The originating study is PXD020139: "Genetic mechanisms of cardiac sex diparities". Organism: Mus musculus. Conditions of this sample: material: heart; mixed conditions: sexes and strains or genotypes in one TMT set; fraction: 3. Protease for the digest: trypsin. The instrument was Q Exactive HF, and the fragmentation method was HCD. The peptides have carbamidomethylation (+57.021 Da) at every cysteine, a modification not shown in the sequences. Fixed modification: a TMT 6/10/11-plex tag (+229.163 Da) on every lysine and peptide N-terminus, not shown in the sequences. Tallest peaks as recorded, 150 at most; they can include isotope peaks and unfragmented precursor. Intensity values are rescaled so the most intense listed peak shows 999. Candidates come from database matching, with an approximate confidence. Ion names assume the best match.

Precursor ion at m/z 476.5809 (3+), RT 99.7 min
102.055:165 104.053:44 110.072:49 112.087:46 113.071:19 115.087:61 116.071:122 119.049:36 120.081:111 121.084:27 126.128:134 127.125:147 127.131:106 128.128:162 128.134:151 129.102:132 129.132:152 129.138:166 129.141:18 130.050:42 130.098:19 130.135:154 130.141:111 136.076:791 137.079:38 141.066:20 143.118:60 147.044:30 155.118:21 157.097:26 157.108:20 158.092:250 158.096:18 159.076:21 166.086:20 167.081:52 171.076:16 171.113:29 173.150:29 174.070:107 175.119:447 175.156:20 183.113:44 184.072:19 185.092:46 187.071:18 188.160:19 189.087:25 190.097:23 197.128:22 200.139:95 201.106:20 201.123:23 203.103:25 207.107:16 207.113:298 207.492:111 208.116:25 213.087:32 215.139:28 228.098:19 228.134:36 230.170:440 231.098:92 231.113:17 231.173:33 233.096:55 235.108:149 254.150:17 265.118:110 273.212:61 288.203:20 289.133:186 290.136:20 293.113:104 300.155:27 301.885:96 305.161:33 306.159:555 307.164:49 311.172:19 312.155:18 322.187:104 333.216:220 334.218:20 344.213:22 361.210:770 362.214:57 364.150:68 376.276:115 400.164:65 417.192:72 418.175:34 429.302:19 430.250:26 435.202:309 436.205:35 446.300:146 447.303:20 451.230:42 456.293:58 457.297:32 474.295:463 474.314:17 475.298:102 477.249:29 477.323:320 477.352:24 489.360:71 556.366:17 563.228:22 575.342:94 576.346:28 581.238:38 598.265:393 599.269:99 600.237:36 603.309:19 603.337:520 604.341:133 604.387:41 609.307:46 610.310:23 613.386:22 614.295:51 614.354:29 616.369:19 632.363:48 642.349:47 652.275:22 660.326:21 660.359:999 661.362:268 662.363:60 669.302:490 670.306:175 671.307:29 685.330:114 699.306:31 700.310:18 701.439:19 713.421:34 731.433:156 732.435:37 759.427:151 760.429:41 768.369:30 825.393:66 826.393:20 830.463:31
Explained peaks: 102.055 is imm E, 104.053 is imm M, 112.087 is imm R-NH3, 126.128 is reporter ion, 127.125 is reporter ion, 127.131 is reporter ion, 128.128 is reporter ion, 128.134 is reporter ion, 129.102 is internal GV-CO, 129.132 is reporter ion, 129.138 is reporter ion, 129.141 is reporter ion, 130.135 is reporter ion, 130.141 is reporter ion, 136.076 is imm Y, 137.079 is imm Y isotope, 143.118 is internal VA-CO, 157.097 is internal GV, 157.108 is y1-H2O, 158.092 is y1-NH3, 159.076 is internal EG-CO, 171.113 is internal VA, 175.119 is y1, 187.071 is internal EG, 207.113 is internal AY-CO, 208.116 is internal AY-CO isotope, 228.134 is internal GVA, 230.170 is tag ion, 231.173 is tag ion isotope, 235.108 is internal AY, 265.118 is internal YE-CO, 289.133 is y2-NH3, 290.136 is y2-NH3 isotope, 293.113 is internal YE, 300.155 is internal IEG, 306.159 is y2, 307.164 is y2 isotope, 333.216 is a1, 334.218 is a1 isotope, 361.210 is b1, 362.214 is b1 isotope, 364.150 is internal AYE, 417.192 is y3-H2O, 418.175 is y3-NH3, 435.202 is y3, 436.205 is y3 isotope, 446.300 is a2, 447.303 is a2 isotope, 474.295 is b2, 475.298 is b2 isotope, 575.342 is a3, 576.346 is a3 isotope, 581.238 is y4-NH3, 598.265 is y4, 599.269 is y4 isotope, 603.337 is b3, 604.341 is b3 isotope, 632.363 is a4, 642.349 is b4-H2O, 652.275 is y5-NH3, 660.359 is b4, 661.362 is b4 isotope, 662.363 is b4 2nd isotope, 669.302 is y5, 670.306 is y5 isotope, 671.307 is y5 2nd isotope, 731.433 is a5, 732.435 is a5 isotope, 759.427 is b5, 760.429 is b5 isotope, 768.369 is y6, 825.393 is y7, 826.393 is y7 isotope, 830.463 is b6
Top hit: MIEGVAYEMR
ID confidence: secure, 99%
Modifications: only the fixed ones
Chemical formula: C59[13C]4H103N14[15N]O18S2
Matched intensity: 78%
Backbone bonds with an ion: 9 of 9
Source protein: Myosin-binding protein C, cardiac-type (Mybpc3, O70468)
Position in protein: 832-841
Taxon: Mus musculus
Observed mass: 1426.721 Da
Residues the ladder does not order: none